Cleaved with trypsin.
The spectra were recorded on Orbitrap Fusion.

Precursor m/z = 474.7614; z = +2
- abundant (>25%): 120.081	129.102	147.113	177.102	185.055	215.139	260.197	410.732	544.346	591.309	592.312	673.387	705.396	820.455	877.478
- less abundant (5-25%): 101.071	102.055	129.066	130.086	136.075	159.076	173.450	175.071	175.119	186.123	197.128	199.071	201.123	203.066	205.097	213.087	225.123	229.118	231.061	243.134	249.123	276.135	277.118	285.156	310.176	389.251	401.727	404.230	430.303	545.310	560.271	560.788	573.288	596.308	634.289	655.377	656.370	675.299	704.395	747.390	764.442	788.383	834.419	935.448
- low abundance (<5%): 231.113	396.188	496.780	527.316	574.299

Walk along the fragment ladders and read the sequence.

For precursor m/z 474.7614 and charge 2+: neutral mass 947.508 Da.

Reading the y ions from the C-terminus, with water plus a proton (19.018) as the start:
y1 147.113: +128.095 = K
y2 260.197: +113.084 = L/I
y4 430.303: +170.106 = a gap (could be A + V, or G + L/I, in either order)
y5 544.346: +114.043 = N
y6 673.387: +129.041 = E
y7 820.455: +147.068 = F
y8 877.478: +57.023 = G
Delta (MH+ - last y): 71.04 = A

b ladder as read from the N-terminus, with a proton (1.007) as the base:
b ion 129.066: +128.059 = a gap (could be Q, or A + G, in either order)
b ion 276.135: +147.069 = F

So far the sequence reads AGFEN(170.106 Da)LK, with masses in place of the unread parts. L = Leu or Ile.

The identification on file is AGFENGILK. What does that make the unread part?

Gap 170.106 -> GI (170.106)
Calculated mass 947.508 Da; observed 947.508 Da.

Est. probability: 99%
Marked peaks: {"immonium F": 120.08, "y6": 673.39, "y5": 544.35, "y1-H2O": 129.10, "y8": 877.48, "y1": 147.11, "y7^2": 410.73, "y7": 820.46, "int GF-CO": 177.10, "y2": 260.20, "b2": 129.07, "y1-NH3": 130.09, "y6-H2O": 655.38, "int FE": 277.12, "y4": 430.30, "int FE-CO": 249.12, "immonium E": 102.06, "a2": 101.07, "int GF": 205.10, "int NGI": 285.16, "b3": 276.14, "y7-H2O^2": 401.73, "y5-NH3": 527.32}